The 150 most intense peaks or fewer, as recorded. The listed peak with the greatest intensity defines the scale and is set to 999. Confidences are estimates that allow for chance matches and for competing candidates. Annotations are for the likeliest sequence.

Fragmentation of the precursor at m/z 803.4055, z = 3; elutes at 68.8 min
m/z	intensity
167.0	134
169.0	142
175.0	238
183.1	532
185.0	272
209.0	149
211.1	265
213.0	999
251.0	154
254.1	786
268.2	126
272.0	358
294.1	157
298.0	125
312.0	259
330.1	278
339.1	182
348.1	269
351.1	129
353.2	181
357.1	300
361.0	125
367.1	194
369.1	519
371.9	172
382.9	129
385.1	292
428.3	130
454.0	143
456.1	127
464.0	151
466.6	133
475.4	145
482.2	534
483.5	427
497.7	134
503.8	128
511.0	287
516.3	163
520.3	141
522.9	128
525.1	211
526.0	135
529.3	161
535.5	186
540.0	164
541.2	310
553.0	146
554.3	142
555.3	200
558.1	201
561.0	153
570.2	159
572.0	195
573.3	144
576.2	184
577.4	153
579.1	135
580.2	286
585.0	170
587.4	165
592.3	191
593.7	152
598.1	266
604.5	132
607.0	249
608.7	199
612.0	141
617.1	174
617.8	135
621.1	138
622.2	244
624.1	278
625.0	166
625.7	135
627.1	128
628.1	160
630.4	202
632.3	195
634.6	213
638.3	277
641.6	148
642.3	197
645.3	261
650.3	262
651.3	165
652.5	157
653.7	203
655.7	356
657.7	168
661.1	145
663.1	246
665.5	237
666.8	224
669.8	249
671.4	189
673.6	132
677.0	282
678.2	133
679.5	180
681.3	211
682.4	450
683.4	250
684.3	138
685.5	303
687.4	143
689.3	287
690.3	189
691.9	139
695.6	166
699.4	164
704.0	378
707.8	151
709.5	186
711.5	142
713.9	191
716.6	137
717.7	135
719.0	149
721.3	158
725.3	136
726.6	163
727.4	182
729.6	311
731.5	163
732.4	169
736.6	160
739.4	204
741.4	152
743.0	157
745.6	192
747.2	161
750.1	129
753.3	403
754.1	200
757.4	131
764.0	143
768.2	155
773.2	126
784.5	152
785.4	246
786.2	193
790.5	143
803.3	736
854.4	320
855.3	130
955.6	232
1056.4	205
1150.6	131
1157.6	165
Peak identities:
ion	m/z
y2+ +HG	213.0
y4+ +GV	369.1
y7+ +SLI	682.4
y8+ +A	753.3
y9+ +T	854.4
y12+ +TTT	1157.6
y14++ +AT	665.5
y15++ +P	713.9
y16++ +S	757.4
b2+ +SS	175.0
b3+ +P	272.0
b4+ +L	385.1
b11+	1150.6
b13++ +TT	677.0
b14++ +T	727.4
y3-H2O+	294.1
b3-H2O+	254.1
a4+	357.1
y5+ or b5+	482.2
y7+ isotope	683.4
y8+ isotope	754.1
y9+ isotope	855.3
Leading candidate: SSPLPSYYSPATTTTTASLIGVHG (0.99)
Modifications: none
Mass error: +1.6 ppm
Intensity explained: 23%
Cleavages seen: 15 of 23
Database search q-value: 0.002
Observed mass: 2407.195 Da
Residues the ladder does not order: P5-Y8, S18-I20, G21-V22, H23-G24

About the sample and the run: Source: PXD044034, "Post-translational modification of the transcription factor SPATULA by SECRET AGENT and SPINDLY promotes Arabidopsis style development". The sample is from Arabidopsis thaliana. Recorded for this sample: material: inflorescence. The proteins underwent trypsin digestion. Data were collected with HCD fragmentation on Orbitrap Fusion. Fragments were measured at unit resolution, so match them within 0.5 m/z.